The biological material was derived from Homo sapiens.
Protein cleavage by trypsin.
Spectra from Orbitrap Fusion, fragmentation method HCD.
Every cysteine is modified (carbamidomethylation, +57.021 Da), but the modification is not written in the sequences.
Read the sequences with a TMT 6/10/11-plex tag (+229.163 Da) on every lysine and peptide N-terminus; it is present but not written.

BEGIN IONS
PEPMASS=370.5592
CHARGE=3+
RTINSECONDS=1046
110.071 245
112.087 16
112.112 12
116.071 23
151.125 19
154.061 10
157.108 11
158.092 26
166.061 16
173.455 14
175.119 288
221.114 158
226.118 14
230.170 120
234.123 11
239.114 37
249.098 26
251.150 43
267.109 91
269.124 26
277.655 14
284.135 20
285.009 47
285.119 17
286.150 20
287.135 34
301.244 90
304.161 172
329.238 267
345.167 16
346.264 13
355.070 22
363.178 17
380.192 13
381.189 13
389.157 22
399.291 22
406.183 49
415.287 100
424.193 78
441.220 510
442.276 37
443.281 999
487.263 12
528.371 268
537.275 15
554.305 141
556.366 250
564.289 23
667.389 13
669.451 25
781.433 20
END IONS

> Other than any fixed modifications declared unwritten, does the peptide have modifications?
Negative.

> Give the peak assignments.
b2 at 443.281, y3 at 441.220, y1 at 175.119, a3 at 528.371, b1 at 329.238, b3 at 556.366, imm(H) at 110.071, y2 at 304.161, y3++ at 221.114, y4 at 554.305, cleaved tag at 230.170, a2 at 415.287, int. HE at 267.109, a1 at 301.244, y3-NH3 at 424.193, int. LH at 251.150, int. HE-CO at 239.114, y2-NH3 at 287.135, int. HE-H2O at 249.098, y1-NH3 at 158.092, b4 at 669.451, y6 at 781.433, y2-H2O at 286.150, imm(R-NH3) at 112.087, y4-NH3 at 537.275, y4++ at 277.655, y5 at 667.389, int. LHE at 380.192, y1-H2O at 157.108

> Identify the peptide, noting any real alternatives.
VNLLHER - confident, 99%

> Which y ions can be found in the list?
y1, y2, y3, y4, y5 and y6.

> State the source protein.
Protein Niban 1 (NIBAN1, Q9BZQ8), residues 413 to 419.

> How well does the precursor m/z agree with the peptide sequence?
The theoretical value, m/z 370.5591, yields a relative error of +0.2 ppm.

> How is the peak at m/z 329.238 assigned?
The peak at m/z 329.238 is the ion b1, which here means the first residue (V), charge 1+.